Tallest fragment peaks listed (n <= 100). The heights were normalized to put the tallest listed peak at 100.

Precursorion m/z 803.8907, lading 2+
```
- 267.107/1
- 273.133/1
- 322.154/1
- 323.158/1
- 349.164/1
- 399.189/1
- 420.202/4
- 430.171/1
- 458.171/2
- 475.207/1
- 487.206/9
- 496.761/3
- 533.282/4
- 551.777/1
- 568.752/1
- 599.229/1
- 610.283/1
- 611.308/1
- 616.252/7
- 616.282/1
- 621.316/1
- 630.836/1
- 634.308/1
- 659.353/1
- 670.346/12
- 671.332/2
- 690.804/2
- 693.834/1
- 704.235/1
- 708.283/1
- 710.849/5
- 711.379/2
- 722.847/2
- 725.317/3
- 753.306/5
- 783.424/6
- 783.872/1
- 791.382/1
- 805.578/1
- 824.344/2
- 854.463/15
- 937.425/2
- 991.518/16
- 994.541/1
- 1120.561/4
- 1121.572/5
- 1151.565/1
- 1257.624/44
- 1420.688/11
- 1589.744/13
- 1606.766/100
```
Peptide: WYHEHALHLNMR
ID confidence: 0.99
Mods: none
Calculated mass: 1605.7623 Da
Precursor error: +2.8 ppm
Bond coverage: 9 of 11
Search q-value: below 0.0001
Residues whose order the peaks leave open: N10-R12
Fragment annotation:
267.107  int(HE)
322.154  a2
420.202  y3
430.171  int(YHE)
487.206  b3
533.282  y4
551.777  y9-H2O^2
616.252  b4
670.346  y5
710.849  y11^2
725.317  a5
753.306  b5
783.424  y6
824.344  b6
854.463  y7
937.425  b7
991.518  y8
1120.561  y9
1121.572  y9 iso1
1257.624  y10
1420.688  y11
1606.766  prec

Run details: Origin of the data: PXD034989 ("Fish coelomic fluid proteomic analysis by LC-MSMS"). Proteolysis: trypsin. Instrument = timsTOF Pro.